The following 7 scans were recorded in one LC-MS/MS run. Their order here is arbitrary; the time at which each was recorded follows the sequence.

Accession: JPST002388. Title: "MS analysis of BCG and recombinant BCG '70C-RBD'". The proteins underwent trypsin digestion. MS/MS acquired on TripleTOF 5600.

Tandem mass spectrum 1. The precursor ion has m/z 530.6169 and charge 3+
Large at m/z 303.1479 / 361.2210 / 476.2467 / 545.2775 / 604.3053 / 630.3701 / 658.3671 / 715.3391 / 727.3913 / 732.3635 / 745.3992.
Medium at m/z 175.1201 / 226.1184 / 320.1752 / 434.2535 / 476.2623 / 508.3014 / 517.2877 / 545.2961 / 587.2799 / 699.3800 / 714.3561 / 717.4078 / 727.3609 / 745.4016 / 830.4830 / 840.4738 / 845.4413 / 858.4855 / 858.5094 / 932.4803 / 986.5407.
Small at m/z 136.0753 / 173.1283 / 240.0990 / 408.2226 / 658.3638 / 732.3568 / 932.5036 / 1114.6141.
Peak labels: y1 +R at 175.12 | y3 +SV at 361.22 | y4 +D at 476.25 | y5 +Q at 604.31 | y6 +Q at 732.36 | y7 +I at 845.44 | y8 +S at 932.48 | y12(3+) at 476.26 | b2 +YR at 320.18 | b4 +PQ at 545.28 | b5 +L at 658.37 | b6 +S at 745.40 | b7 +I at 858.49 | b8 +Q at 986.54 | b9 +Q at 1114.61 | y5-NH3 at 587.28 | y6-H2O at 714.36 | y6-NH3 at 715.34 | b2-NH3 at 303.15 | b6-H2O at 727.39 | b7-H2O at 840.47 | a4 at 517.29 | a5 at 630.37 | a6 at 717.41 | a7 at 830.48 | int PQ at 226.12 | Y immonium at 136.08
Rank 1: YRPQLSIQQDSVR (0.99)
Recorded at 16.1 min

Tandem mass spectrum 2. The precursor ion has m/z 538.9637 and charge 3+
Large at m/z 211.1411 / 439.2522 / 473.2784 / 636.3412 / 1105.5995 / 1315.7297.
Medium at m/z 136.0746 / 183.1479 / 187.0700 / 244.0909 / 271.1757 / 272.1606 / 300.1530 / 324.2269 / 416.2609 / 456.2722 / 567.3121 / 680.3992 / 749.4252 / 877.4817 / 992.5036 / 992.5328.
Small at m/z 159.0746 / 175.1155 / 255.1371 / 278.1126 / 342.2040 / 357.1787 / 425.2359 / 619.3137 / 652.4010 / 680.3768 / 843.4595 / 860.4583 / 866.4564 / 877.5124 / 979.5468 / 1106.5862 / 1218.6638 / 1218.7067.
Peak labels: y1 +R at 175.12 | y4 +GAL at 416.26 | y5 +G at 473.28 | y6 +Y at 636.34 | y7 +L at 749.43 | y8 +Q at 877.48 | y8(2+) at 439.25 | y9 +D at 992.50 | y10 +L at 1105.60 | y11 +L at 1218.66 | y12 +P at 1315.73 | b2 +DA at 187.07 | b3 +I at 300.15 | b8 at 866.46 | b9 +L at 979.55 | y2-NH3 at 271.18 | y6-NH3 at 619.31 | y8-NH3 at 860.46 | a2 at 159.07 | a3 at 272.16 | int IP-CO at 183.15 | int IP at 211.14 | int DQ at 244.09 | int YGG at 278.11 | int IPL at 324.23 | int LLD at 342.20 | int LDQ at 357.18 | int PLLDQ at 567.31 | int PLLDQL at 680.40 | Y immonium at 136.07 | y10 iso1 at 1106.59
Rank 1: DAIPLLDQLYGGALR (0.99)
Recorded at 26.5 min

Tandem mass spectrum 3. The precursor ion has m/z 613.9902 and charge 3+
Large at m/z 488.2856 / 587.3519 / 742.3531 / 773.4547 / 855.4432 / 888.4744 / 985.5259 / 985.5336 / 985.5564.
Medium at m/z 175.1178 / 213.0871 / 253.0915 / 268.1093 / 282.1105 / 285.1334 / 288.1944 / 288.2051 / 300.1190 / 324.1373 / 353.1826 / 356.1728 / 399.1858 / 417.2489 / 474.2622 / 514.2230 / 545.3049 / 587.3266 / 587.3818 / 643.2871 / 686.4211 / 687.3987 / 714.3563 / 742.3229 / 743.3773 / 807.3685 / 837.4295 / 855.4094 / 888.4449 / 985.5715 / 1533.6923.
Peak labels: y1 +R at 175.12 | y2 +L at 288.21 | y3 +E at 417.25 | y4 +A at 488.29 | y5 +V at 587.35 | y6 +V at 686.42 | y7 +S at 773.45 | y8 +D at 888.47 | y9 +P at 985.53 | b2 +FH at 285.13 | b3 +A at 356.17 | b6 +TGE at 643.29 | b7 +V at 742.35 | b8 +L at 855.44 | b8-H2O at 837.43 | a7 at 714.36 | int PD at 213.09 | int PDS-H2O at 282.11 | int PDS at 300.12 | int PDSV at 399.19
Rank 1: FHATGEVLPDSVVAELR (0.99)
Likely also present: DHAILGNIGHFDNEIDM(ox)AGLER (4+), giving b2 at 253.09 | y4 at 474.26 | y5 at 545.30 | y7 at 807.37 | b14 at 1533.69
Recorded at 21.8 min

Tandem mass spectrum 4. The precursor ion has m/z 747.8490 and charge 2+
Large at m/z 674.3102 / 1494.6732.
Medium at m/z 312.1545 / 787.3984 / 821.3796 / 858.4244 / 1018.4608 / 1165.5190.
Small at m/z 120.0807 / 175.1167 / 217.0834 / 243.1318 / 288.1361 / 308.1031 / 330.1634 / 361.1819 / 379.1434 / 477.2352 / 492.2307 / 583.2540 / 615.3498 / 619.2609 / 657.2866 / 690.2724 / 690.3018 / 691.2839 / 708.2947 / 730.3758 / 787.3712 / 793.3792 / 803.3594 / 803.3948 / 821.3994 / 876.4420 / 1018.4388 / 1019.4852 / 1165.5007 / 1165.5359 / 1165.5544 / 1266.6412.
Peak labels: y1 +R at 175.12 | y3 +AD at 361.18 | y6 +PTD at 674.31 | y7 +I at 787.40 | y8 +A at 858.42 | y9 +C(cam) at 1018.46 | y10 +F at 1165.54 | y10(2+) at 583.25 | b2 +DT at 217.08 | b3 +I at 330.16 | b4 +F at 477.24 | b6 +C(cam)A at 708.29 | b7 +I at 821.38 | b9 +PT at 1019.49 | y6-NH3 at 657.29 | b3-H2O at 312.15 | b5-H2O at 619.26 | b6-H2O at 690.30 | b7-H2O at 803.36 | a7 at 793.38 | parent at 1494.67 | int FC(cam) at 308.10 | int FC(cam)A at 379.14 | int IFC(cam)A at 492.23 | F immonium at 120.08
Rank 1: DTIFC(cam)AIPTDADR (0.99)
Recorded at 21.1 min

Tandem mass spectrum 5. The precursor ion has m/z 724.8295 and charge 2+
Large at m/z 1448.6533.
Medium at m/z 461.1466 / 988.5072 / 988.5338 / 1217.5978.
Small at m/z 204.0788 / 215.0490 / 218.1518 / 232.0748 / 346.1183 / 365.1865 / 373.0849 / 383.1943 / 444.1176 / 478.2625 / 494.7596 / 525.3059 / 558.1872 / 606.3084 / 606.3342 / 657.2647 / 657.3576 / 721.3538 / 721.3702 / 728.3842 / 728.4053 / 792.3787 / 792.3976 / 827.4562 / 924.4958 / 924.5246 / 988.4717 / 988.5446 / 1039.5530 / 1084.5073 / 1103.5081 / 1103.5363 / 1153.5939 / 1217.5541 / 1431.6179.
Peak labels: y2 +AK at 218.15 | y3 +M(ox) at 365.19 | y4 +L at 478.26 | y5 +Q at 606.33 | y6 +D at 721.35 | y7 +A at 792.40 | y9 +PV at 988.51 | y9(2+) at 494.76 | y10 +D at 1103.54 | y11 +N at 1217.60 | b2 +AC(cam) at 232.07 | b3 +N at 346.12 | b4 +D at 461.15 | b5 +P at 558.19 | b6 +V at 657.26 | y6-CH4SO at 657.36 | y7-CH4SO at 728.38 | y8-CH4SO at 827.46 | y9-CH4SO at 924.52 | y10-CH4SO at 1039.55 | y11-CH4SO at 1153.59 | b4-NH3 at 444.12 | a2 at 204.08 | parent at 1448.65 | int DPVA at 383.19
Rank 1: AC(cam)NDPVADQLM(ox)AK (0.99)
Recorded at 15.9 min

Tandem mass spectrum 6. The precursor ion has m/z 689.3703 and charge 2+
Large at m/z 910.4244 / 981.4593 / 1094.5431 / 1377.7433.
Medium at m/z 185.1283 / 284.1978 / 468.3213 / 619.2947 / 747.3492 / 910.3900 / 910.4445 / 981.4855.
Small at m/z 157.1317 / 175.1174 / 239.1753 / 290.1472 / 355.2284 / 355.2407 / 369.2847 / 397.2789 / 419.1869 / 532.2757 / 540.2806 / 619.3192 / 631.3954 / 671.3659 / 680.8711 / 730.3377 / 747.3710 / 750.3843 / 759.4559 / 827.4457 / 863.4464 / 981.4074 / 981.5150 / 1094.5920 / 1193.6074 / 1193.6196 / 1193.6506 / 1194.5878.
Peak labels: y1 +R at 175.12 | y2 +D at 290.15 | y3 +E at 419.19 | y4 +L at 532.28 | y5 +S at 619.29 | y6 +Q at 747.37 | y7 +Y at 910.42 | y8 +A at 981.46 | y9 +L at 1094.54 | y10 +V at 1193.62 | b2 +IA at 185.13 | b3 +V at 284.20 | b4 +L at 397.28 | b5 +A at 468.32 | b6 +Y at 631.40 | b7 +Q at 759.46 | y6-NH3 at 730.34 | a2 at 157.13 | a4 at 369.28 | parent-NH3(2+) at 680.87 | parent at 1377.74 | int AVLA at 355.23
Rank 1: IAVLAYQSLEDR (0.99)
Recorded at 20.4 min

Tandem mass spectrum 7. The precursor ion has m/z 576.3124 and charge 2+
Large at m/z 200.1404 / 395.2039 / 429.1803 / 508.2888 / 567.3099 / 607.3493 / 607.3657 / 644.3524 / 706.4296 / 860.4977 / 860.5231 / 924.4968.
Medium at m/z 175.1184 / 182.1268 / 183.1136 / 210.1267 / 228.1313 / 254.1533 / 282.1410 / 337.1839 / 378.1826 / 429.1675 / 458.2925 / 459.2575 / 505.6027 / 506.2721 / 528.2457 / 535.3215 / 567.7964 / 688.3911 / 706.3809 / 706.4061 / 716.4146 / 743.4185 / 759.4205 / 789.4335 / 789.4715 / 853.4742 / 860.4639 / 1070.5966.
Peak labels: y1 +R at 175.12 | y3 +GY at 395.20 | y4 +L at 508.29 | y5 +V at 607.35 | y6 +V at 706.43 | y7 +M(ox) at 853.47 | y8 +A at 924.50 | b2 +QV at 228.13 | b6 at 644.35 | y3-NH3 at 378.18 | y7-CH4SO at 789.47 | y8-CH4SO at 860.50 | b2-H2O at 210.13 | b3-NH3 at 282.14 | b4-NH3 at 429.18 | b5-NH3 at 528.25 | a2 at 200.14 | parent-H2O(2+) at 567.31 | parent-NH3(2+) at 567.80 | int M(ox)VVL at 459.26
Rank 1: QVAM(ox)VVLGYR (0.99)
Recorded at 18.1 min